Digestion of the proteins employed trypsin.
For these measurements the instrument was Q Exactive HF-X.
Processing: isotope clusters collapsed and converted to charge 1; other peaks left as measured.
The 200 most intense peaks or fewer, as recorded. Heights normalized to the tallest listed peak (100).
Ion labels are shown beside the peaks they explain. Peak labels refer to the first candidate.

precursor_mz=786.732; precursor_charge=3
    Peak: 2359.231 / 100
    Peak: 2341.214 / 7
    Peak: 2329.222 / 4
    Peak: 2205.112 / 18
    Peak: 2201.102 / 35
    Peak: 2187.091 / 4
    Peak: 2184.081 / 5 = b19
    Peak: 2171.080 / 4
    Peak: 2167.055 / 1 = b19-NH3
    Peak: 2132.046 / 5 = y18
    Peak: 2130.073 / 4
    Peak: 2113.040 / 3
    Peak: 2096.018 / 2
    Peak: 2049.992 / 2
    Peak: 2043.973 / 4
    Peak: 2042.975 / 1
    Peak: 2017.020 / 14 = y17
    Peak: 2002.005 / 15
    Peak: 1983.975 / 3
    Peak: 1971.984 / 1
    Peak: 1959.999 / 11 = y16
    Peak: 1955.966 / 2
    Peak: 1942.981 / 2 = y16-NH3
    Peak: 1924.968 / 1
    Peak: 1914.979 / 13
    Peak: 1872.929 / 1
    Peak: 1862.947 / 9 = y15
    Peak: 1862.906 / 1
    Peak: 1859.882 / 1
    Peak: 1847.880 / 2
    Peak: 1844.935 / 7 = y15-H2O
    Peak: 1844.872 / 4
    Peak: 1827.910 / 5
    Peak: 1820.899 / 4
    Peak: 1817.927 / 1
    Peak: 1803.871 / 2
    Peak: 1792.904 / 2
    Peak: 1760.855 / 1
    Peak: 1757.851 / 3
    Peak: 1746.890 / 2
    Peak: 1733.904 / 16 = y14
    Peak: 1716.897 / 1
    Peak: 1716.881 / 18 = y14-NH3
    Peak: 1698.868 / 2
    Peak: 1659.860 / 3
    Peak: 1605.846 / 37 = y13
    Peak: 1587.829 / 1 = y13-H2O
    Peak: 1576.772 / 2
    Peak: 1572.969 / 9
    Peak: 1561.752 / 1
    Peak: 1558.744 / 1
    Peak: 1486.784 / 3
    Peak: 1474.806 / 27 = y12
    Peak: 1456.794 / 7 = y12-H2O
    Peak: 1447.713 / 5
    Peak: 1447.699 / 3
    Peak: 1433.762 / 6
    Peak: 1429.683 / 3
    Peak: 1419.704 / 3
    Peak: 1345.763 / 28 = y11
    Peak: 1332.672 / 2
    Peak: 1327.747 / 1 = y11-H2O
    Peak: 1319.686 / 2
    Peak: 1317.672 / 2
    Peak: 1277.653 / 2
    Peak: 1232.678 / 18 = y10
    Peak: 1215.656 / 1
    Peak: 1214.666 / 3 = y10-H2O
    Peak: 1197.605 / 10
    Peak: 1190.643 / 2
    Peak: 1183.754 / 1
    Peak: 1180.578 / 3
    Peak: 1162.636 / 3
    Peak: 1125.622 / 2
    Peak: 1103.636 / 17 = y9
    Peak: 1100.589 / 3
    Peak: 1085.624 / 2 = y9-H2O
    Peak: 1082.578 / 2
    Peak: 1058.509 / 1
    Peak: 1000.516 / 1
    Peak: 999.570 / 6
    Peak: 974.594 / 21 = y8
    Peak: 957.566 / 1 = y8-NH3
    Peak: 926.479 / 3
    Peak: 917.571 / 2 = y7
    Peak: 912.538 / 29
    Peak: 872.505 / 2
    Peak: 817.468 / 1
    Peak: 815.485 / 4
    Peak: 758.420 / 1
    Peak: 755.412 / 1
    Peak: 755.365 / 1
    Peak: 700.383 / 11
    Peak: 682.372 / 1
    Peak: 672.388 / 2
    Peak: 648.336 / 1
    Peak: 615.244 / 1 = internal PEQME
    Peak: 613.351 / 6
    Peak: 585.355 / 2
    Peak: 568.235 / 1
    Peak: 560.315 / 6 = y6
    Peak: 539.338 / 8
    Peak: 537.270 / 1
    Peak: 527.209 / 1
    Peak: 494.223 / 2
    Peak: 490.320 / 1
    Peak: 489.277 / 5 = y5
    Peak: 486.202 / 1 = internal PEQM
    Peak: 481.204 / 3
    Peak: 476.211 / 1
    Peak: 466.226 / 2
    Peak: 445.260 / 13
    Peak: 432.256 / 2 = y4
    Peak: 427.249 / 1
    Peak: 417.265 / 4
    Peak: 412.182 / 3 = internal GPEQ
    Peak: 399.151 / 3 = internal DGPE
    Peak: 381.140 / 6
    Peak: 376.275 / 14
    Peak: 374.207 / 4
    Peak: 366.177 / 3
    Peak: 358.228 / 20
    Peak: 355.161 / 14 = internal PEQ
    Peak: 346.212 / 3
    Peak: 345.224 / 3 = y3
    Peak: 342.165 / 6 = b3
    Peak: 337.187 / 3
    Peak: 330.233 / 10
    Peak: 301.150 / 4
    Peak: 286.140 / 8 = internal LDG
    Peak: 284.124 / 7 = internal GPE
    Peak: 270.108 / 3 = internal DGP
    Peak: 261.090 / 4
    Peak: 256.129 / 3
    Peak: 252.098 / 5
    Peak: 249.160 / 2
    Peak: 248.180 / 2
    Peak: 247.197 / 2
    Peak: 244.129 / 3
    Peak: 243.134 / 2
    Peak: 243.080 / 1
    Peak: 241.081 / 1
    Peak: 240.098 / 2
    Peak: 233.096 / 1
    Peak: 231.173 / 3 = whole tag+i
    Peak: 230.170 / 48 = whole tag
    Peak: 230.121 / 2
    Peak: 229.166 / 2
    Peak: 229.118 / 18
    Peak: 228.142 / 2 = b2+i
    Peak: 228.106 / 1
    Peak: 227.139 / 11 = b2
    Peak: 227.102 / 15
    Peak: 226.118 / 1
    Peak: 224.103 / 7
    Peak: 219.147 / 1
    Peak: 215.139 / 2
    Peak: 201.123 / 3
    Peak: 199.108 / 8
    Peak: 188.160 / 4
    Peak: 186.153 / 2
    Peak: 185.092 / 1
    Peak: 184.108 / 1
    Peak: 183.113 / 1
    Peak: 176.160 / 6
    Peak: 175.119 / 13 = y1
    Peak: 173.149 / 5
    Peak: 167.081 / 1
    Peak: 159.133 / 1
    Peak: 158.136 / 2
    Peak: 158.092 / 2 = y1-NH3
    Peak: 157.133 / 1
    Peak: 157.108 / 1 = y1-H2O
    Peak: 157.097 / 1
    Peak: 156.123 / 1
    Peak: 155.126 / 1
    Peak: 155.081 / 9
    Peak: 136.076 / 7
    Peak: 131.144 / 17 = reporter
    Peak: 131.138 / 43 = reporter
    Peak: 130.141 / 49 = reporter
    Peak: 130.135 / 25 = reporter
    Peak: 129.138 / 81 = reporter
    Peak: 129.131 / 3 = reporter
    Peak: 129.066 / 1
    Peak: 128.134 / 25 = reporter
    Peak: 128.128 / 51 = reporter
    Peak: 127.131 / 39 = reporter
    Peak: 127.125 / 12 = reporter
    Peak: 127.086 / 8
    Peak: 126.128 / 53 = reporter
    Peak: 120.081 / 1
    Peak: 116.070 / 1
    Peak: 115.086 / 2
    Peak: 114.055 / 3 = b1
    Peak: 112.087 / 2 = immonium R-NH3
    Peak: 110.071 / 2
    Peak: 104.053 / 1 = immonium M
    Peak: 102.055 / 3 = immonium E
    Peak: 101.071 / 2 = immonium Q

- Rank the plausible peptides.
    [+42.0106]-ALDGPEQMELEEGK[+229.1629]AGSGLR (99%)

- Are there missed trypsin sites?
  missed=1; after K14.

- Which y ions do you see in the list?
  y1, y3, y4, y5, y6, y7, y8, y9, y10, y11, y12, y13, y14, y15, y16, y17 and y18.